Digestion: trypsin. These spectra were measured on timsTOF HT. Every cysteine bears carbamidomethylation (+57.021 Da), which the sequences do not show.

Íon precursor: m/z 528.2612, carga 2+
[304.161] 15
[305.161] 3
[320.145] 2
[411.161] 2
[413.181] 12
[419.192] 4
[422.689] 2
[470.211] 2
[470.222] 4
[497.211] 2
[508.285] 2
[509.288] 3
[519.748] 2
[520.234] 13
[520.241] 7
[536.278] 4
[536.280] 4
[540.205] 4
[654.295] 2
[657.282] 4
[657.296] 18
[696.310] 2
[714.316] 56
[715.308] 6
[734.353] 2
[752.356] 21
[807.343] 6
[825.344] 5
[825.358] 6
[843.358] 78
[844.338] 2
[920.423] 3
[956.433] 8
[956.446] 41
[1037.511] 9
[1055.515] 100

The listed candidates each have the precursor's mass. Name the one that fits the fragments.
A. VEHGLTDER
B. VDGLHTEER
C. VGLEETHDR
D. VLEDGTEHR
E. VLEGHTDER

Option E, VLEGHTDER.

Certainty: almost certain
Matched peaks:
y2 +ER	304.16
y3 +D	419.19
y4 +T	520.23
y5 +H	657.30
y6 +G	714.32
y7 +E	843.36
y8 +L	956.45
b5	536.28
b7 +TD	752.36
y5-H2O(2+)	320.15
y6-H2O	696.31
y7-H2O	825.34
y7-H2O(2+)	413.18
y8-NH3(2+)	470.21
b7-H2O	734.35
a5	508.29
parent-NH3(2+)	519.75
parent	1055.52
internal GHTD	411.16